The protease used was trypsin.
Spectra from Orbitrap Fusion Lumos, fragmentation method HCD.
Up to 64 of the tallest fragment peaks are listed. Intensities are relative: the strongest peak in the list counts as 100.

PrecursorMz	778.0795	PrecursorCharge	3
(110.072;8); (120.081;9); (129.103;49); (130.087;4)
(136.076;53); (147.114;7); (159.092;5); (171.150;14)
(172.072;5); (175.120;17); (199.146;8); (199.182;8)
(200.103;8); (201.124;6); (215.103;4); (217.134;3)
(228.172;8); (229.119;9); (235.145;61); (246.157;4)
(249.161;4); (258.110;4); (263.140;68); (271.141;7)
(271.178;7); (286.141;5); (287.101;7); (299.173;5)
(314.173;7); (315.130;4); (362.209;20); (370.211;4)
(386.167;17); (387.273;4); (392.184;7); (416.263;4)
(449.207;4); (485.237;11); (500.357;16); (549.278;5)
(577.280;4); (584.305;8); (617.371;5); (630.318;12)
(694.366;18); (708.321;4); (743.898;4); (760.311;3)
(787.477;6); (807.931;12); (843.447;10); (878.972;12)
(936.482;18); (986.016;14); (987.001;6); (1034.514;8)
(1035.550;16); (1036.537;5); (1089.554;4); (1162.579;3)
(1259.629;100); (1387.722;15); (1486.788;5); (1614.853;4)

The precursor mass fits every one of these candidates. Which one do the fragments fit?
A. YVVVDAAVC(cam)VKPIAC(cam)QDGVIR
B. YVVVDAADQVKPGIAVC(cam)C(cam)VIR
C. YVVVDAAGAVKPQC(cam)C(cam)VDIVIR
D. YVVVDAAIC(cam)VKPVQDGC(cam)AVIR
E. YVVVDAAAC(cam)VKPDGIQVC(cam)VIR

YVVVDAAGAVKPQC(cam)C(cam)VDIVIR, listed as C.

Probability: 0.99
Fragment ions: y1 at 175.12, y3 at 387.27, y4 at 500.36, y8 at 1034.51, y9 at 1162.58, y10 at 1259.63, y10^2+ at 630.32, y11 at 1387.72, y11^2+ at 694.37, y12 at 1486.79, y12^2+ at 743.90, y14 at 1614.85, y14^2+ at 807.93, y15^2+ at 843.45, y16^2+ at 878.97, y17^2+ at 936.48, y18^2+ at 986.02, y19^2+ at 1035.55, b2 at 263.14, b3 at 362.21, y2-NH3 at 271.18, a2 at 235.15, int. VV-CO at 171.15, int. VV at 199.15, int. AAG at 200.10, int. DI-CO at 201.12, int. VD at 215.10, int. VK at 228.17, int. DI at 229.12, int. DAA at 258.11, int. AAGA at 271.14, int. VDA at 286.14, int. AGAV at 299.17, int. VVD at 314.17, int. DAAG at 315.13, imm. Y at 136.08